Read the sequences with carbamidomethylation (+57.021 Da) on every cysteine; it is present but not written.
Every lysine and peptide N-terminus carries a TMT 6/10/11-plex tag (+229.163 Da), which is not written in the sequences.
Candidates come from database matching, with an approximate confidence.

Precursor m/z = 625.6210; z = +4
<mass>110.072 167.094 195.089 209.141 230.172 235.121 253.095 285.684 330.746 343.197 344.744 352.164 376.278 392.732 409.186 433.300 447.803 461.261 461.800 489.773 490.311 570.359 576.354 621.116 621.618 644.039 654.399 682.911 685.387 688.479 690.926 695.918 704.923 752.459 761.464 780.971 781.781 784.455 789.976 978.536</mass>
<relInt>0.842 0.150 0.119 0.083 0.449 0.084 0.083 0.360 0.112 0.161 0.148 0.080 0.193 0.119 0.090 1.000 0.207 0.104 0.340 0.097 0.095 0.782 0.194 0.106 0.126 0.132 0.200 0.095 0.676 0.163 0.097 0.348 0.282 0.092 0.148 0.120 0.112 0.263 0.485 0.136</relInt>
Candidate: TKP(+15.99)HVNVGTIGHVDHGK - 25%; else TKPH(+15.99)VNVGTIGHVDHGK - 25%
The fragments leave the site open.
Fragment ions, taking the likeliest candidate:
376.278: y1
433.300: y2
570.359: y3
285.684: y3^2+
685.387: y4
343.197: y4^2+
784.455: y5
392.732: y5^2+
461.261: y6^2+
978.536: y7
489.773: y7^2+
688.479: b2
344.744: b2^2+
576.354: b6^2+
654.399: b8^2+
704.923: b9^2+
761.464: b10^2+
789.976: b11^2+
644.039: b14^3+
695.918: b9-18^2+
752.459: b10-18^2+
780.971: b11-18^2+
621.116: prec-18^4+
167.094: int GH-28
195.089: int GH
253.095: int DH
352.164: int HVD
409.186: int GHVD
110.072: imm H
230.172: intact tag

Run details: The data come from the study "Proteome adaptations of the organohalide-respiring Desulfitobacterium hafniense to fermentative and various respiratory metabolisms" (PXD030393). Organism: Desulfitobacterium hafniense DCB-2. Recorded for this sample: strain: DCB-2; material: cells; extract: OFF-Gel peptide fraction; fraction: 11. Proteins were subjected to digestion with trypsin. Acquisition details: instrument Orbitrap Fusion Lumos, fragmentation HCD.